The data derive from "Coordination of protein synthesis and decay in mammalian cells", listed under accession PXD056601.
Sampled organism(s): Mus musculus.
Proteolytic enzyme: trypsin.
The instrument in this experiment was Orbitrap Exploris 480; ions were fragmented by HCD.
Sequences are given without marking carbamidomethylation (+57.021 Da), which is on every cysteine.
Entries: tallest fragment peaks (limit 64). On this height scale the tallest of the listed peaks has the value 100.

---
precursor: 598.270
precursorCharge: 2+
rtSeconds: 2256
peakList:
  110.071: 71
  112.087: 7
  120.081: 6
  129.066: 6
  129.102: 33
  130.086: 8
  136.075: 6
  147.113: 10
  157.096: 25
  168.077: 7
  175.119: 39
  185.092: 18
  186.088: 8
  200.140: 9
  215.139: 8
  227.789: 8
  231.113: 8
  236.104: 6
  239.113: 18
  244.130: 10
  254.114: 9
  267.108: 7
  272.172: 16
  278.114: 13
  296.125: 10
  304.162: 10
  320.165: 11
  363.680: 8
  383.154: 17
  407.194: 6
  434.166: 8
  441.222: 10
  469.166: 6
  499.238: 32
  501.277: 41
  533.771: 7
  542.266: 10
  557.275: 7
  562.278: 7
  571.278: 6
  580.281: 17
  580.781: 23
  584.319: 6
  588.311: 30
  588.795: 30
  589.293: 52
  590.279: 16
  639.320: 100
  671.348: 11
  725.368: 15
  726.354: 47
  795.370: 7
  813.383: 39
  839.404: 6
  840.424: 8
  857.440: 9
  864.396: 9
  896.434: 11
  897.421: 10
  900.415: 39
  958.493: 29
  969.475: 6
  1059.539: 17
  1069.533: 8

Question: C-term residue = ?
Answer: Arginine, written R.

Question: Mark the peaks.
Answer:
| m/z | ion |
|---|---|
| 175.119 | y1 +R |
| 304.162 | y2 +E |
| 441.222 | y3 +H |
| 542.266 | y4 +T |
| 639.320 | y5 +P |
| 320.165 | y5++ |
| 726.354 | y6 +S |
| 363.680 | y6++ |
| 813.383 | y7 +S |
| 407.194 | y7++ |
| 900.415 | y8 +S |
| 499.238 | y9++ +P |
| 296.125 | b3 +[Gln->pyro-Glu]-QSP |
| 383.154 | b4 +S |
| 795.370 | y7-H2O |
| 278.114 | b3-H2O |
| 157.096 | SP-CO internal |
| 185.092 | SP internal |
| 239.113 | TH internal |
| 267.108 | HE internal |
| 110.071 | imm. H |
| 112.087 | imm. R-NH3 |

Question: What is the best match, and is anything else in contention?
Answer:
1) [Gln->pyro-Glu]-QSPSSSPTHER (99%)

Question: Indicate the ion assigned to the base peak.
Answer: m/z 639.320, ion y5, the last 5 residues (PTHER), charge 1+.

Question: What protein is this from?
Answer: Choline-phosphate cytidylyltransferase A (Pcyt1a, P49586), residues 318 to 328.

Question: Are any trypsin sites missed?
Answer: Missed sites: 0.